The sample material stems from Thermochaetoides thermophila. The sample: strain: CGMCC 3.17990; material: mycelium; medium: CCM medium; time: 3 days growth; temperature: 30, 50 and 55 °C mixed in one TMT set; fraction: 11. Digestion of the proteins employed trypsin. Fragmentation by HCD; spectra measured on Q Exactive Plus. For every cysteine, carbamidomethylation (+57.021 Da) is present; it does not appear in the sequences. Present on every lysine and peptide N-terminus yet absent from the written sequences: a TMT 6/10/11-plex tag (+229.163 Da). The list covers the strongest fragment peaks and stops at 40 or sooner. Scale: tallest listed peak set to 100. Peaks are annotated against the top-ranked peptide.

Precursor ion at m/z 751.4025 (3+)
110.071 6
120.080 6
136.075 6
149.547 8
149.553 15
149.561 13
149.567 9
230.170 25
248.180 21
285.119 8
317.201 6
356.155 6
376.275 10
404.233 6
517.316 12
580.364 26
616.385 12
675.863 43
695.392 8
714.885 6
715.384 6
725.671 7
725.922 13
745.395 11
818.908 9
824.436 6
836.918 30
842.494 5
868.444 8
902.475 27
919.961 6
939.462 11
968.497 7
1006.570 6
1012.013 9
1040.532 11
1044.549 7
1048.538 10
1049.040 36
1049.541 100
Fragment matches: [(376.275, "y1"), (580.364, "y3"), (695.392, "y4"), (824.436, "y5"), (939.462, "y6"), (675.863, "y10²⁺"), (818.908, "y13²⁺"), (868.444, "y14²⁺"), (968.497, "y16²⁺"), (317.201, "b1"), (404.233, "b2"), (517.316, "b3"), (616.385, "b4"), (902.475, "b7"), (1044.549, "b9"), (714.885, "b12²⁺"), (836.918, "b14²⁺"), (745.395, "prec-H2O³⁺"), (120.080, "imm. F"), (230.170, "tag ion"), (715.384, "b12²⁺ iso1")]
Sequence: SSLVGNDAALRDEDFGK
Assignment confidence: confident, 99%
Other possibilities: n/a
Precursor error: +0.3 ppm | Bonds covered: 11 of 16 | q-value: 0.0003 | Protein match: Pectate lyase domain-containing protein (CTHT_0019340, G0S320) | Position in protein: 182-198 | Observed mass: 2251.186 Da | Residues whose order the peaks leave open: G5-D7, L10-R11, F15-G16